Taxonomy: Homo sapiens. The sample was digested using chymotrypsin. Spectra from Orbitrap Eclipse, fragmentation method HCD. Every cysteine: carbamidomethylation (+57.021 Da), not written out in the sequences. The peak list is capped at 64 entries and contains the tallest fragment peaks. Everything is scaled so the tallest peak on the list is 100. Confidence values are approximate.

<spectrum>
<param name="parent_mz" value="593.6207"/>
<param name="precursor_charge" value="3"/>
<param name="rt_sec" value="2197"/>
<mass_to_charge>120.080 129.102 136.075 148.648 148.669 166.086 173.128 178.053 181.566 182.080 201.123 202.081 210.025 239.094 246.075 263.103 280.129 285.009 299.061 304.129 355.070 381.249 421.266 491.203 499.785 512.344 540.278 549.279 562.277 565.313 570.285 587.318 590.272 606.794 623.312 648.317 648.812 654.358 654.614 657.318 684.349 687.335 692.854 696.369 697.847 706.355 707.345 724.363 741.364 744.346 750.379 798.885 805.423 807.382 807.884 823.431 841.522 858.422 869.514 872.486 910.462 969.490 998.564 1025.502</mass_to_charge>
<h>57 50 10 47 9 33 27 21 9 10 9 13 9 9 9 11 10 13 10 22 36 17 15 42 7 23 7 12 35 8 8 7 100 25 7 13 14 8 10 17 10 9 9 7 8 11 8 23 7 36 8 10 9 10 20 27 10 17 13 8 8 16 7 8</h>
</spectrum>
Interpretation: SSCRVPGPKQDTVSNF, high, 99%
Mods: only the fixed ones
Elemental formula: C74H119N23O26S
Precursor error: -0.8 ppm
Intensity explained: 47%
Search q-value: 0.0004
Species: Homo sapiens
Measured neutral mass: 1777.840 Da
Explained peaks: {"immonium F": 120.080, "y1": 166.086, "TV-CO internal": 173.128, "TV internal": 201.123, "SN internal": 202.081, "y2-NH3": 263.103, "y2": 280.129, "b4": 491.203, "b10-H2O 2+": 540.278, "b10 2+": 549.279, "a5": 562.277, "PKQDT internal": 570.285, "b5": 590.272, "b11 2+": 606.794, "PGPKQD internal": 623.312, "b12-H2O 2+": 648.317, "b12-H2O 2+ iso1": 648.812, "b12 2+": 657.318, "b13-H2O 2+": 697.847, "b14-H2O 2+": 741.364, "b7": 744.346, "b15 2+": 807.382, "b9": 969.490}